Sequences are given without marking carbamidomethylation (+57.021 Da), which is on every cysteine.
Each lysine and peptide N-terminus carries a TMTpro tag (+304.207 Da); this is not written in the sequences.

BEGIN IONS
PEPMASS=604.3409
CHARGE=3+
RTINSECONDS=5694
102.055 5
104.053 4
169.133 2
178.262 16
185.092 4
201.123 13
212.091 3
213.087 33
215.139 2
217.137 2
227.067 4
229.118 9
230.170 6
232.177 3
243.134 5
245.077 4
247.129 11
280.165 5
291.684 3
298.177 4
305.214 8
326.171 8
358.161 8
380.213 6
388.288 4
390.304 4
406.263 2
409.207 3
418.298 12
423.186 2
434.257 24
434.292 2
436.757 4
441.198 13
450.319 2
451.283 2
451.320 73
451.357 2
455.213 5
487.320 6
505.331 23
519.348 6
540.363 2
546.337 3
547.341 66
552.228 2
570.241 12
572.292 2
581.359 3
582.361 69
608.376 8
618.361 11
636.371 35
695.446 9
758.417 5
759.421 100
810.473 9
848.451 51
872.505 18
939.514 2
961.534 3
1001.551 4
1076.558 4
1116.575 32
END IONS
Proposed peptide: ELPDLEDLMK
Probability: 99%
Modified residues: only the fixed ones
Calculated monoisotopic mass: 1810.0043 Da
Precursor mass error: -1.9 ppm
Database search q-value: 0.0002
Protein match: Glyoxalase domain-containing protein 4 (Glod4, Q9CPV4)
Species: Mus musculus
Interpreted peaks:
immonium E 102.055
immonium M 104.053
internal PD-CO 185.092
internal DL-CO 201.123
internal PD 213.087
internal LE-CO 215.139
internal ED-H2O 227.067
internal DL 229.118
internal LE 243.134
internal ED 245.077
y2++ 291.684
whole tag 305.214
internal LPD 326.171
internal DLE 358.161
a1 406.263
b1 434.257
y1-NH3 434.292
y1 451.320
internal PDLE 455.213
a2 519.348
b2 547.341
internal PDLED 570.241
y2 582.361
y3 695.446
b4 759.421
y4 810.473
b5 872.505
y5 939.514
b6 1001.551
b7 1116.575

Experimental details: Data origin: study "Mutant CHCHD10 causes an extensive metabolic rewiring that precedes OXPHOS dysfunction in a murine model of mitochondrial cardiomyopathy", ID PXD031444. The biological material was derived from Mus musculus. The sample: material: heart. Proteolysis was carried out with trypsin. Mass spectrometer: Orbitrap Fusion Lumos. Fragmentation method: HCD.